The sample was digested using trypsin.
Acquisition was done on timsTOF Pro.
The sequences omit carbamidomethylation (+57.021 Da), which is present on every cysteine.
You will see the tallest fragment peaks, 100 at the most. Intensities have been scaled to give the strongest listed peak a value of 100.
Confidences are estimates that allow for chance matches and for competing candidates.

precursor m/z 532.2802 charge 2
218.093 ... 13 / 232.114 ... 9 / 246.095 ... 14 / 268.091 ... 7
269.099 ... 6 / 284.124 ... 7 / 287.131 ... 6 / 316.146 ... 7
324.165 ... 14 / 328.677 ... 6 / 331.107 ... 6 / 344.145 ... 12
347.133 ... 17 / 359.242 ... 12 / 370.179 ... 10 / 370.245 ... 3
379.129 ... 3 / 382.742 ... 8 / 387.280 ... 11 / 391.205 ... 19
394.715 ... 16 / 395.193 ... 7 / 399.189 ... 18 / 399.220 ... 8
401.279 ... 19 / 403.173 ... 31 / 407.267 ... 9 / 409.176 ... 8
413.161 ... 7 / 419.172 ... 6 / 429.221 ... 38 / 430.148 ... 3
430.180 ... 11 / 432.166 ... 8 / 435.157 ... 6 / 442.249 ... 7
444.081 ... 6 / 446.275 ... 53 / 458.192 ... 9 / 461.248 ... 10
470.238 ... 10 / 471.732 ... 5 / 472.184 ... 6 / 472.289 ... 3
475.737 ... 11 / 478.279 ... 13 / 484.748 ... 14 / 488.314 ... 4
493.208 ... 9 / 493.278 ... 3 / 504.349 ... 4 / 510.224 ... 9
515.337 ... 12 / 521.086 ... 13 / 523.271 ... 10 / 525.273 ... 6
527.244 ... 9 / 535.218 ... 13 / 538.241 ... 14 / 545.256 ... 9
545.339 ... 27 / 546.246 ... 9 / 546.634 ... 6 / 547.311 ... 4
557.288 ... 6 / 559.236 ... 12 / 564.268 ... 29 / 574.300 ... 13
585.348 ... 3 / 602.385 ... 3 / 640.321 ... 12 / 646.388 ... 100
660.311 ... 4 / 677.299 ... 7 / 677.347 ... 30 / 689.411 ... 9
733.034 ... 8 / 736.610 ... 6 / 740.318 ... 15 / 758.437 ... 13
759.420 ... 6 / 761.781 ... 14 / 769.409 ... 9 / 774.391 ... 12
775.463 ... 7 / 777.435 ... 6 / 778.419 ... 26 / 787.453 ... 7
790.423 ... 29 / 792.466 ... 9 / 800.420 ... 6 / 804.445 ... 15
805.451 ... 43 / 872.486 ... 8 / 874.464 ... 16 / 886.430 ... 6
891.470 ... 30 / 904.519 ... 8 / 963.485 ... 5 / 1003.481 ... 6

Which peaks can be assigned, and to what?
{"359.242": "y3 +ALR", "446.275": "y4 +S", "545.339": "y5 +V", "646.388": "y6 +T", "777.435": "y7 +M", "891.470": "y8 +N", "287.131": "b3 +ATN", "759.420": "y7-H2O", "523.271": "precursor-H2O(2+)"}

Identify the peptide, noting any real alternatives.
#1 ATNMTVSALR, probability 0.99

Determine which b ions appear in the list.
b3.

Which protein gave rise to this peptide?
Carnitine palmitoyltransferase 2 (CPT2, A0AC11B2G3), residues 152 to 161 (shared; other genes: 1).